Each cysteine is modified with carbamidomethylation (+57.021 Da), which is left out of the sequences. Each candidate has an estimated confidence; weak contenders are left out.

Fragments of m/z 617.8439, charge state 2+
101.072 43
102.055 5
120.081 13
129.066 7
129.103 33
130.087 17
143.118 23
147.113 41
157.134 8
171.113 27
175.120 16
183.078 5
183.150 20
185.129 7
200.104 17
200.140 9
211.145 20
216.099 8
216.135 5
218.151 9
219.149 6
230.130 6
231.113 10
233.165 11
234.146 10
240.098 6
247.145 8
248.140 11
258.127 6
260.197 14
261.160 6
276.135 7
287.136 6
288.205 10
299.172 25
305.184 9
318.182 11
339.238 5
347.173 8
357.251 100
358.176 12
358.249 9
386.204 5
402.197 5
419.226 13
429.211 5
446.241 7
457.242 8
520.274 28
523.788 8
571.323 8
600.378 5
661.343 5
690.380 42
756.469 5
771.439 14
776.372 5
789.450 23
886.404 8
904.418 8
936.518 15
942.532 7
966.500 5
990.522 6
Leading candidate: VAQFVAVTNASK
Estimated confidence: 99%
Runners-up: none
Modifications: none
Elemental formula: C55H91N15O17
Calculated mass: 1233.6717 Da
Error: +1.2 ppm
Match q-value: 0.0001
Species: Neurospora crassa
Measured neutral mass: 1233.673 Da
Ion assignments:
101.07,imm Q
120.08,imm F
129.10,y1-H2O
130.09,y1-NH3
143.12,a2
147.11,y1
171.11,b2
216.14,y2-H2O
234.15,y2
287.14,internal TNA
299.17,b3
305.18,y3
318.18,internal FVA
347.17,internal AQF
386.20,internal AVTN
402.20,y4-NH3
419.23,y4
429.21,b4-NH3
446.24,b4
520.27,y5
523.79,y10-H2O 2+
690.38,y7
771.44,y8-H2O
789.45,y8
936.52,y9

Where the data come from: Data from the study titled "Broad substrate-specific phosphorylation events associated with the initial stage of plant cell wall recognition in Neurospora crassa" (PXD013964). Species: Neurospora crassa. Experimental condition: strain: FGSC 2489; genotype: wild type; medium: Vogel's salts, pre-grown on 2% sucrose; treatment: D-xylose; dose: 2 mM; time: 2 minute. The digest was prepared with trypsin. Measured on Q Exactive.